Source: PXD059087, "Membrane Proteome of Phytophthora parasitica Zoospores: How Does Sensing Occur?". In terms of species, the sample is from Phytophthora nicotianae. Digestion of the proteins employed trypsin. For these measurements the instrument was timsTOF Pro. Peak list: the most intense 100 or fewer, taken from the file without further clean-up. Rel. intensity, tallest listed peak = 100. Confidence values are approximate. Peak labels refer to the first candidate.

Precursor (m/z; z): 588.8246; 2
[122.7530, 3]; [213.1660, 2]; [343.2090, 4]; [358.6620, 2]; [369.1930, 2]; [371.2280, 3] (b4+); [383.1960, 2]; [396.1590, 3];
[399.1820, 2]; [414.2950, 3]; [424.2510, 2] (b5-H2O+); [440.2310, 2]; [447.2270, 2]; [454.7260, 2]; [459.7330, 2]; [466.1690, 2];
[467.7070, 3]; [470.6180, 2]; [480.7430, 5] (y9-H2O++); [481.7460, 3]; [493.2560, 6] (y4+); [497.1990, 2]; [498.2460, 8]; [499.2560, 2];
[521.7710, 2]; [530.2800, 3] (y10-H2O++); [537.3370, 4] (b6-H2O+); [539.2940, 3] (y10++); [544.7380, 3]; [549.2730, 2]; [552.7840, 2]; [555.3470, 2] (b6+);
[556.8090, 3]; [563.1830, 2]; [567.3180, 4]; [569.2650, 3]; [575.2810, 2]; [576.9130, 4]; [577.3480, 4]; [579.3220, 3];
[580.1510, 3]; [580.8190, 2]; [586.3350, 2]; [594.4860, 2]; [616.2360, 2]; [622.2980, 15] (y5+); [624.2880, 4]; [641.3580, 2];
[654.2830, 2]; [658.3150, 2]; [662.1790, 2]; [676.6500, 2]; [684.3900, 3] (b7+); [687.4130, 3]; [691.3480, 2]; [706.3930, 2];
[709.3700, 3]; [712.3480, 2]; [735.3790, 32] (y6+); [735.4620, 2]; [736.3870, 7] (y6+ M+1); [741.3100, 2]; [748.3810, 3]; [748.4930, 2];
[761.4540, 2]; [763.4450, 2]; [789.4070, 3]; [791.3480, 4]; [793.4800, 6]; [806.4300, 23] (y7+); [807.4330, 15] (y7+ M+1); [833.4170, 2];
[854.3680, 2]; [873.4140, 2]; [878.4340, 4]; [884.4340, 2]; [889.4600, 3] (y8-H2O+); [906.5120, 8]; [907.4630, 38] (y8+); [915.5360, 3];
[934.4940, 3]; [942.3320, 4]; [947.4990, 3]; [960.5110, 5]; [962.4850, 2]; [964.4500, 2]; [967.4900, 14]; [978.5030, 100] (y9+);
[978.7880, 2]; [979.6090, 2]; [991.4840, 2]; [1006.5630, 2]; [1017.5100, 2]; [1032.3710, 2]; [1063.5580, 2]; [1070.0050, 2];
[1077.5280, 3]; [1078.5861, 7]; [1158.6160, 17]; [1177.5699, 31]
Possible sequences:
* VVATAIENFGR - very high
Modifications: none
Elemental formula: C52H85N15O16
Calculated monoisotopic mass: 1175.6299 Da
Precursor error: +4.1 ppm
Share of listed intensity explained: 49%
Bond coverage: 7 of 10